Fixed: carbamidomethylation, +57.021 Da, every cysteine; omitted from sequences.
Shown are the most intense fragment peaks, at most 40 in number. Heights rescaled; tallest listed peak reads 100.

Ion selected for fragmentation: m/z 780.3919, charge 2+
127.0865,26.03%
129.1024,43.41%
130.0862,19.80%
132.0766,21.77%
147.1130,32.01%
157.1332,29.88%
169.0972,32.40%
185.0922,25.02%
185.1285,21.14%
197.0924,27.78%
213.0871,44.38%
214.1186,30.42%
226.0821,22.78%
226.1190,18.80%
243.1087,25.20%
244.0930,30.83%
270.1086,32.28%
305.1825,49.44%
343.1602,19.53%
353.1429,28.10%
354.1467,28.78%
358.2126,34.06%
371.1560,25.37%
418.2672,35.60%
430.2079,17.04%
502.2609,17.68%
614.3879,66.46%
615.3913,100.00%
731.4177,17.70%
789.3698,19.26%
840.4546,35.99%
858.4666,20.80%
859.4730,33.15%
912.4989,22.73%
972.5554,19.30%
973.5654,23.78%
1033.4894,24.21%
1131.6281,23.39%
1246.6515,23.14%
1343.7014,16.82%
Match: AIDQVMLATDGSPNK (confidence 0.90)
PTMs: none | Molecular formula: C65H110N18O24S | Precursor mass error: +2.0 ppm | Intensity explained: 20% | Backbone bonds with an ion: 6 of 14 | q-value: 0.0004 | Observed mass: 1558.769 Da | Stretches of unproven order: A1-I2, D3-V5, M6-L7, A8-D10, G11-S12, P13-N14
Fragment matches:
127.0865,26.03% <n/a>
129.1024,43.41% <y1-H2O>
130.0862,19.80% <y1-NH3>
132.0766,21.77% <n/a>
147.1130,32.01% <y1>
157.1332,29.88% <a2>
169.0972,32.40% <n/a>
185.0922,25.02% <n/a>
185.1285,21.14% <b2>
197.0924,27.78% <n/a>
213.0871,44.38% <n/a>
214.1186,30.42% <n/a>
226.0821,22.78% <n/a>
226.1190,18.80% <n/a>
243.1087,25.20% <n/a>
244.0930,30.83% <n/a>
270.1086,32.28% <n/a>
305.1825,49.44% <n/a>
343.1602,19.53% <n/a>
353.1429,28.10% <n/a>
354.1467,28.78% <n/a>
358.2126,34.06% <y3>
371.1560,25.37% <n/a>
418.2672,35.60% <n/a>
430.2079,17.04% <n/a>
502.2609,17.68% <y5>
614.3879,66.46% <n/a>
615.3913,100.00% <n/a>
731.4177,17.70% <n/a>
789.3698,19.26% <y8>
840.4546,35.99% <n/a>
858.4666,20.80% <n/a>
859.4730,33.15% <n/a>
912.4989,22.73% <n/a>
972.5554,19.30% <n/a>
973.5654,23.78% <n/a>
1033.4894,24.21% <y10>
1131.6281,23.39% <n/a>
1246.6515,23.14% <n/a>
1343.7014,16.82% <n/a>

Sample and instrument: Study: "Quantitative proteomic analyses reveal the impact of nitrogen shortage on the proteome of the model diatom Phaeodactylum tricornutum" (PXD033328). The specimen is from Phaeodactylum tricornutum. 20 µg protein stacked in NuPAGE gel, in-gel trypsin digestion, tip-based strong cation exchange into 4 fractions, C18 desalting; nanoLC (Reprosil C18, 140 min gradient) on Q Exactive HF, data-dependent MS/MS. Sample conditions: strain: Pt1 CCMP2561; material: cells; time: 7 days. The proteins underwent trypsin digestion. Acquisition details: instrument Q Exactive HF, fragmentation HCD.